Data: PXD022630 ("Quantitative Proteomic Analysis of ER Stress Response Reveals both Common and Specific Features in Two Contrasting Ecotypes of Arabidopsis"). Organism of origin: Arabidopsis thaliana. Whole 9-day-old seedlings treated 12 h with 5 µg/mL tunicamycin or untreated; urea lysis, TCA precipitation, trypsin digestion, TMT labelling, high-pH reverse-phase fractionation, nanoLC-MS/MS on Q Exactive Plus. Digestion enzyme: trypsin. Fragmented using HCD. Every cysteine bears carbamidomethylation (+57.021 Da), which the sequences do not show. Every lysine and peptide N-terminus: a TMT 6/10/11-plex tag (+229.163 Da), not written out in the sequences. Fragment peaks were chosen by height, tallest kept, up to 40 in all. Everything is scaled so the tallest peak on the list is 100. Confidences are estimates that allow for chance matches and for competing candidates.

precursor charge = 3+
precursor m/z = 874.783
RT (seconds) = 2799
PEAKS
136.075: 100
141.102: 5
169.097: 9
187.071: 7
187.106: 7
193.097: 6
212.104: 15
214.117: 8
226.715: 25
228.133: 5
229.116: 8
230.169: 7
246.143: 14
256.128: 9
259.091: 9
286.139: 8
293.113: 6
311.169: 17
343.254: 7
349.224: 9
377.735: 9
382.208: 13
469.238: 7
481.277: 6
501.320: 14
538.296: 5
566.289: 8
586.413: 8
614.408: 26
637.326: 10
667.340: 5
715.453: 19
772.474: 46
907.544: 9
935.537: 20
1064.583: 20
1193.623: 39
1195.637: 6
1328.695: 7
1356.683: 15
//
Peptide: ITGITGYEEYPASPNVAVGEVNL
Estimated probability: 90%
Next best: none close
PTMs: only the fixed ones
Chemical formula: C115[13C]4H185N26[15N]O39
Calculated monoisotopic mass: 2621.3428 Da
Bonds covered: 10 of 22
Observed mass: 2621.327 Da
Annotation: 136.075 = Y immonium, 141.102 = int. PA-CO, 169.097 = int. PA, 187.071 = int. GE, 212.104 = int. PN, 214.117 = int. NV, 228.133 = y2-H2O, 229.116 = y2-NH3, 230.169 = intact tag, 246.143 = y2, 256.128 = int. PAS, 259.091 = int. EE, 286.139 = int. VGE, 293.113 = int. YE, 311.169 = int. PNV, 343.254 = b1, 382.208 = int. PNVA, 481.277 = int. PNVAV, 501.320 = b3, 538.296 = int. PNVAVG, 566.289 = int. PASPNV, 586.413 = a4, 614.408 = b4, 715.453 = b5, 772.474 = b6, 907.544 = a7, 935.537 = b7, 1064.583 = b8, 1193.623 = b9, 1328.695 = a10, 1356.683 = b10